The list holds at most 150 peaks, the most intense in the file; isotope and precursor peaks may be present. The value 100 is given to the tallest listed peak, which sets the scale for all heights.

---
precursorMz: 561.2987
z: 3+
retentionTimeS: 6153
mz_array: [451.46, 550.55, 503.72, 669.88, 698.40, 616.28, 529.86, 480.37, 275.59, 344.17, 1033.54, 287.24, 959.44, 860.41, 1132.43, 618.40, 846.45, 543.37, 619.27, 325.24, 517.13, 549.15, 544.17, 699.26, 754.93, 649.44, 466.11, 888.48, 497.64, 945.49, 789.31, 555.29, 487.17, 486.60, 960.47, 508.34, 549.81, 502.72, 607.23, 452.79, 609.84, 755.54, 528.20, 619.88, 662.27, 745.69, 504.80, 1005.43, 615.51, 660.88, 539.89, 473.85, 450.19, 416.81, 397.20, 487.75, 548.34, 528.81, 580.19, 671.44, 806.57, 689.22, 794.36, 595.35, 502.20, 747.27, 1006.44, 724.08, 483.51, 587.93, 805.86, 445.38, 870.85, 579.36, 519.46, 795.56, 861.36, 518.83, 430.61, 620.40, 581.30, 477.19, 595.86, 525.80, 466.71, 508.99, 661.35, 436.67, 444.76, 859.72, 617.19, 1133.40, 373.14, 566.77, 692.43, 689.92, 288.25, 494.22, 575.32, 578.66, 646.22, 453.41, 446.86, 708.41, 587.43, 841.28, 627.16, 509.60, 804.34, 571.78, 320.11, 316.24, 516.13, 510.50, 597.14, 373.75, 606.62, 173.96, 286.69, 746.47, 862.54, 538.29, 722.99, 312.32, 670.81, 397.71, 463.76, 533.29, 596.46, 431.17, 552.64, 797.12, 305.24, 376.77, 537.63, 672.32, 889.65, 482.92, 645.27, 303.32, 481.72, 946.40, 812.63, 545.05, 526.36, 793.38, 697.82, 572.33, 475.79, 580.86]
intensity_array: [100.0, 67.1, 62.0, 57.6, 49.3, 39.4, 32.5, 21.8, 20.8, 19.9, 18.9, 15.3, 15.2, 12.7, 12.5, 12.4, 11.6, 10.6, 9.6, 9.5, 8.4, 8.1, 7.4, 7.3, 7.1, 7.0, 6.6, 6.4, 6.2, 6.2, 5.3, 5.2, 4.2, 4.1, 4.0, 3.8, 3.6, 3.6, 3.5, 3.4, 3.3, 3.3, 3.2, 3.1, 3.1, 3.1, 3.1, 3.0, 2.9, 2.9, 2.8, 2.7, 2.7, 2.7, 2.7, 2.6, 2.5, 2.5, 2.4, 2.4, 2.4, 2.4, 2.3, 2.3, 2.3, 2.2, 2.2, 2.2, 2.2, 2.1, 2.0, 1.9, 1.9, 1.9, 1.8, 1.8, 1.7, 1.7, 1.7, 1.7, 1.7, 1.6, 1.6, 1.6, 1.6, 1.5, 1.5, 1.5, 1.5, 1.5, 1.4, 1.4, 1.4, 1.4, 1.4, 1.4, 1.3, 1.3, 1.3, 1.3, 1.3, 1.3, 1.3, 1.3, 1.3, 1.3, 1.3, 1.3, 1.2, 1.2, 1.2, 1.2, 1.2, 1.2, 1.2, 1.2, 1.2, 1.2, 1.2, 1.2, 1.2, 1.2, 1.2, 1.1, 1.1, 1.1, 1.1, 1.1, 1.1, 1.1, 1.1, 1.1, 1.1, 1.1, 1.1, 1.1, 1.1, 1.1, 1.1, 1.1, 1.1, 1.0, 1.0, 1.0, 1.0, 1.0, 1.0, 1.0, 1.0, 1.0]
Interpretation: (ac)-MLGPEGGEGYVVK(tmtpro) - very strong
Mods: acetylation on the N-terminus and a TMTpro tag on K13; Elemental formula: C69[13C]7H121N15[15N]2O23S; Calculated mass: 1680.8717 Da; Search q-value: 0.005; Taxon: Mus musculus; Neutral mass: 1680.874 Da; Residues the ladder does not order: M1-L2, P4-Y10
Annotated peaks: [(287.24, "b2"), (325.24, "y3++"), (344.17, "b3"), (451.46, "y1"), (517.13, "b10++"), (550.55, "y2"), (616.28, "b12++"), (649.44, "y3"), (669.88, "y10++"), (698.40, "y11++"), (1033.54, "b10"), (1132.43, "b11"), (1133.40, "b11 iso1")]

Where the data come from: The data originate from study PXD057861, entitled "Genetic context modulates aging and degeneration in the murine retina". Material from Mus musculus was analysed. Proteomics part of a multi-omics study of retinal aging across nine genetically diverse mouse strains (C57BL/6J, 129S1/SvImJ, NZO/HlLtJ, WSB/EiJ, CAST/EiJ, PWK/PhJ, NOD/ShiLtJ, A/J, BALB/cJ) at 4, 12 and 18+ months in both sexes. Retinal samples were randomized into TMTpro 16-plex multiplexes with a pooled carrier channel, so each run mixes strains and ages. The sample: material: retina; mixed conditions: nine mouse strains at 4, 12 and 18 months, both sexes, plus pooled carrier channel. The proteins underwent trypsin digestion. These are CID spectra acquired on Orbitrap Eclipse. MS2 resolution: low (0.5 m/z tolerance).